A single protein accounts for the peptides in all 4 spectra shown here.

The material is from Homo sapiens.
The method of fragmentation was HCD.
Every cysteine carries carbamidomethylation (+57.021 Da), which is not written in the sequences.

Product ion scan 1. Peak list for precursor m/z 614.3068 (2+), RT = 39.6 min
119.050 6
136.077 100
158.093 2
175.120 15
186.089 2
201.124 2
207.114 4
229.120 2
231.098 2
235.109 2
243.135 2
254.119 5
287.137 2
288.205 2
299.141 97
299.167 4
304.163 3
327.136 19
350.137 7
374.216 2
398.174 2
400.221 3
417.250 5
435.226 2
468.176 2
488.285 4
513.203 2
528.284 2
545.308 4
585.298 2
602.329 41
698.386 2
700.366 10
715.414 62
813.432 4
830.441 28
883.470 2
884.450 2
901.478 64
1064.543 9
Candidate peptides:
1) YYADLGQLER - very high, 99%
Ion assignments:
mz,ion
136.077,imm(Y)
158.093,y1-NH3+
175.120,y1+
186.089,int GQ
201.124,int DL-CO
207.114,int YA-CO
229.120,int DL
235.109,int YA
243.135,int LE
287.137,y2-NH3+
299.141,a2+
304.163,y2+
327.136,b2+
350.137,int YAD
398.174,b3+
400.221,y3-NH3+
417.250,y3+
513.203,b4+
528.284,y4-NH3+
545.308,y4+
585.298,y5-NH3+
602.329,y5+
698.386,y6-NH3+
715.414,y6+
830.441,y7+
883.470,y8-H2O+
884.450,y8-NH3+
901.478,y8+
1064.543,y9+

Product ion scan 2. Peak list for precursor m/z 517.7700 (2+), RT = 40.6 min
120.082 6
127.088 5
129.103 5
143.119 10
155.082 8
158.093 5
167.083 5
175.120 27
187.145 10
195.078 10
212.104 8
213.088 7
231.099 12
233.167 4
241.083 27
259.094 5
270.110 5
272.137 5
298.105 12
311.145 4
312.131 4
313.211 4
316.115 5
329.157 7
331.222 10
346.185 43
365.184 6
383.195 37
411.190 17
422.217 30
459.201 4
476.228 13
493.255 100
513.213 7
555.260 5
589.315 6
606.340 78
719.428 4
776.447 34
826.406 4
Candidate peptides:
1) EEGLLFGNR - very high, 99%
Ion assignments:
mz,ion
120.082,imm(F)
158.093,y1-NH3+
175.120,y1+
231.099,a2+
241.083,b2-H2O+
259.094,b2+
272.137,y2-NH3+
298.105,b3-H2O+
316.115,b3+
329.157,y3-NH3+
346.185,y3+
411.190,b4-H2O+
476.228,y4-NH3+
493.255,y4+
589.315,y5-NH3+
606.340,y5+
719.428,y6+
776.447,y7+

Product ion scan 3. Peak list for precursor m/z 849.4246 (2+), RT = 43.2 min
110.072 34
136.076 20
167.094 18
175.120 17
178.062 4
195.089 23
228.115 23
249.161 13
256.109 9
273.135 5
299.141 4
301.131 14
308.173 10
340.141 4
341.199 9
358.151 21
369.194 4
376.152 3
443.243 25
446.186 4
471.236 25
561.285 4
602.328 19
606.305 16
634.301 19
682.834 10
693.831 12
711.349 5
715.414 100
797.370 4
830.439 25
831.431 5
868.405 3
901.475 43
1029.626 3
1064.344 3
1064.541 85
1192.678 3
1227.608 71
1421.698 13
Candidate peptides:
1) YLGHYYADLGQLER - very high, 99%
Ion assignments:
mz,ion
110.072,imm(H)
136.076,imm(Y)
167.094,int GH-CO
175.120,y1+
195.089,int GH
249.161,a2+
273.135,int HY-CO
301.131,int HY
308.173,int LGH
358.151,int GHY
443.243,a4+
471.236,b4+
602.328,y5+
606.305,a5+
634.301,b5+
682.834,y11++
711.349,y12++
715.414,y6+
797.370,b6+
830.439,y7+
868.405,b7+
901.475,y8+
1064.541,y9+
1227.608,y10+
1421.698,y12+

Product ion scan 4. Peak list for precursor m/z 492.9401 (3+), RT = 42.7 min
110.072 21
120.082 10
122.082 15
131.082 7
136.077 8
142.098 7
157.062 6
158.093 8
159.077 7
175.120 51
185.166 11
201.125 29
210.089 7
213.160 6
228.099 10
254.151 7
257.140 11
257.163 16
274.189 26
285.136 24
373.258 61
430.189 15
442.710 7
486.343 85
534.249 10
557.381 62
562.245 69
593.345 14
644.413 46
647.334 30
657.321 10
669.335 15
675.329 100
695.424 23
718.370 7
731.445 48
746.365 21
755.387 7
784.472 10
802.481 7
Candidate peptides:
1) HFYGGLASSALVVR - very high, 99%
Ion assignments:
mz,ion
110.072,imm(H)
120.082,imm(F)
131.082,int AS-CO
136.077,imm(Y)
158.093,y1-NH3+
159.077,int AS
175.120,y1+
185.166,int LV-CO
213.160,int LV
257.140,a2+
257.163,y2-NH3+
274.189,y2+
285.136,b2+
373.258,y3+
430.189,b3-H2O+
486.343,y4+
534.249,a5+
557.381,y5+
562.245,b5+
644.413,y6+
647.334,a6+
657.321,b6-H2O+
675.329,b6+
718.370,a7+
731.445,y7+
746.365,b7+
784.472,y8-H2O+
802.481,y8+

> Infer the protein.
Amine oxidase [copper-containing] 2 (AOC2, O75106).

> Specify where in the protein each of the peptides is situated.
YLGHYYADLGQLER (260-273), YYADLGQLER (264-273), HFYGGLASSALVVR (444-457), EEGLLFGNR (498-506).

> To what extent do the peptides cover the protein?
5%, that is 37 of 756 residues.